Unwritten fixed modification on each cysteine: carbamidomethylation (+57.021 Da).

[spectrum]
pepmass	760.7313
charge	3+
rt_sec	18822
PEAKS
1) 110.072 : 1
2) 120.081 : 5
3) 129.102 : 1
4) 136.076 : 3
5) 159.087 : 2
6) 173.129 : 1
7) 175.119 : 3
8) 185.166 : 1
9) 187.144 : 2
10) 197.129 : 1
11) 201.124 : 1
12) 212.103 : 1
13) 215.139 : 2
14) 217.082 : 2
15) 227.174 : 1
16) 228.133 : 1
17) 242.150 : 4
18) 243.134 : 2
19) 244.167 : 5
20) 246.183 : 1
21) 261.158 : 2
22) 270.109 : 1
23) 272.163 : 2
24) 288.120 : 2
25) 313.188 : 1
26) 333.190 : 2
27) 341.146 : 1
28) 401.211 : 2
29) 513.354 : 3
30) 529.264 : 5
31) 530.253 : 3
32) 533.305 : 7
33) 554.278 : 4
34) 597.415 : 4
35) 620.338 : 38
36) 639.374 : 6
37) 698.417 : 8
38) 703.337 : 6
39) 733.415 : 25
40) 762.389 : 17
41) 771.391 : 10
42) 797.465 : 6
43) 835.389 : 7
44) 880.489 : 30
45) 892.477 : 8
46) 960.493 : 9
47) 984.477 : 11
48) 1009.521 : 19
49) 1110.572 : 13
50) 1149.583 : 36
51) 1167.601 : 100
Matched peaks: y1 (175.12); y3 (333.19); y5 (533.31); y6 (620.34); y7 (733.42); y8 (880.49); y9 (1009.52); y10 (1110.57); y11 (1167.60); b2 (242.15); b3 (313.19); b5 (529.26); b7 (771.39); y11-H2O (1149.58); int LS-CO (173.13); int TI-CO (187.14); int TI-H2O (197.13); int LS (201.12); int TI (215.14); int SE (217.08); int EL (243.13); int FL (261.16); int ASE-H2O (270.11); int TIG (272.16); int ASE (288.12); imm F (120.08)
Sequence: IQASELEQTIGTEFLSSLSAR - 0.99
Mods: none
Formula: C98H162N26O36
Error: +3.3 ppm
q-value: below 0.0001
Species: Toxoplasma gondii
Neutral mass: 2279.172 Da
Order taken from the database: I1-Q2, S4-E5, L6-E7, Q8-I10, S17-L18, S19-A20

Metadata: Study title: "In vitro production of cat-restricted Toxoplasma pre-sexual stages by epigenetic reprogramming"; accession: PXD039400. Species listed for the study: Homo sapiens and Toxoplasma gondii RH. Enzyme used for proteolysis: trypsin. Tandem mass spectra were obtained on Q Exactive HF.